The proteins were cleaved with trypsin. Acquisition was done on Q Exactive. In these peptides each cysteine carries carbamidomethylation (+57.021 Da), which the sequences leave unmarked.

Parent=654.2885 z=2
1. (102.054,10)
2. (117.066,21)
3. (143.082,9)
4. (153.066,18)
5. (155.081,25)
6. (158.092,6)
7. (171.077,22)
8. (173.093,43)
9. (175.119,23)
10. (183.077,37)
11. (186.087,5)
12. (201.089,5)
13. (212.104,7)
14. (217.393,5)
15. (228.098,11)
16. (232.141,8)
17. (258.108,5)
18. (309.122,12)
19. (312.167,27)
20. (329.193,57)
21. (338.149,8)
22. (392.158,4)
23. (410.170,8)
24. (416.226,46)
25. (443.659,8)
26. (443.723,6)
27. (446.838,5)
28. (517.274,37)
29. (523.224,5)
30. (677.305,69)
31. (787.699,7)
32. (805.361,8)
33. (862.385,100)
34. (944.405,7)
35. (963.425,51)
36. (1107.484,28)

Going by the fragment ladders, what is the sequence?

Since the precursor at m/z 654.2885 has charge 2+, its neutral mass is 1306.562 Da.

From a start of water plus a proton (19.018), the y ions read from the C-terminal end:
y1 175.119: +156.101 = R
y2 232.141: +57.022 = G
y3 329.193: +97.052 = P
y4 416.226: +87.033 = S
y5 517.274: +101.048 = T
y6 677.305: +160.031 = C(+57.02)
y7 805.361: +128.056 = Q
y8 862.385: +57.024 = G
y9 963.425: +101.040 = T
y11 1107.484: +144.059 = a gap, perhaps G + S
Last y -> MH+ (whole peptide): 200.09 = a gap, perhaps A + E

b series | from N-terminus | start H+ (1.007):
b2 201.089: +200.082 = a gap, perhaps A + E
b3 258.108: +57.019 = G

From b 258.108, y 963.425 and the neutral mass: 87.04 = S

Putting the steps together: <gap 200.082>GSTGQCTSPGR. This is not a full sequence.

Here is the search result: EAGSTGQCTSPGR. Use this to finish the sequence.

Gap 200.082 -> EA (200.080)
Calculated mass 1306.557 Da; observed 1306.562 Da.

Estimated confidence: 99%
Matched peaks: 102.054 a(1), 155.081 internal-PG, 158.092 y(1)-NH3, 173.093 a(2), 175.119 y(1), 183.077 b(2)-H2O, 186.087 internal-GQ, 201.089 b(2), 232.141 y(2), 258.108 b(3), 312.167 y(3)-NH3, 329.193 y(3), 416.226 y(4), 517.274 y(5), 677.305 y(6), 805.361 y(7), 862.385 y(8), 963.425 y(9), 1107.484 y(11)